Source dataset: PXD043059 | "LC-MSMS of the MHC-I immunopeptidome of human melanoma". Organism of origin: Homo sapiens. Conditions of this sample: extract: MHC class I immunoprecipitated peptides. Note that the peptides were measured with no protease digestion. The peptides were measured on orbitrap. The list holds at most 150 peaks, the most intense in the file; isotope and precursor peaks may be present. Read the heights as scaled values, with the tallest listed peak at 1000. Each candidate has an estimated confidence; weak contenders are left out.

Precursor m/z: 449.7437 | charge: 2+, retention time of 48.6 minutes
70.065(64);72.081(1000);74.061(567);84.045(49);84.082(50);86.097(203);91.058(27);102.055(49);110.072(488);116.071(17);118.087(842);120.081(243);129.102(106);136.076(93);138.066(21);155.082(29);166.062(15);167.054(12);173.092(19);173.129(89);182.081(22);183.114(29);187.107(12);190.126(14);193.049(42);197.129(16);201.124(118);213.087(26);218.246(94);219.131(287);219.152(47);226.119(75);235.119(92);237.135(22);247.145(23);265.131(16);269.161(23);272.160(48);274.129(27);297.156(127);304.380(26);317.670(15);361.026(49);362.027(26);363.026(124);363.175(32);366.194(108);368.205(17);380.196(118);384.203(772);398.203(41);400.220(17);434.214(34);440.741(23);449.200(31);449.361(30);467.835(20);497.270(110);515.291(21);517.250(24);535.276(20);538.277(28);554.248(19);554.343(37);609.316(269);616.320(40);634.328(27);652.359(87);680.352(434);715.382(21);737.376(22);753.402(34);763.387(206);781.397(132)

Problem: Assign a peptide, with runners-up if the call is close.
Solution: FVHPGAATV (confidence 0.99)

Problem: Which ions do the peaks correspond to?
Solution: y1+ 118.087, y2+ 219.131, b2+ 247.145, b3+ 384.203, b5+ 538.277, b6+ 609.316, b7+ 680.352, b8+ 781.397, y2-H2O+ 201.124, y3-H2O+ 272.160, y5-H2O+ 400.220, y6-H2O+ 497.270, y7-H2O+ 634.328, y7-H2O++ 317.670, b3-H2O+ 366.194, b8-H2O+ 763.387, a2+ 219.152, a7+ 652.359, a8+ 753.402, prec-H2O++ 440.741, internal PG 155.082, internal AT 173.092, internal PGA 226.119, internal HP 235.119, internal VH 237.135, internal PGAA 297.156, internal PGAAT 398.203, imm. P 70.065, imm. V 72.081, imm. T 74.061, imm. H 110.072, imm. F 120.081

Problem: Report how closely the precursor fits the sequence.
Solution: m/z (calc) = 449.7427; error = +2.2 ppm.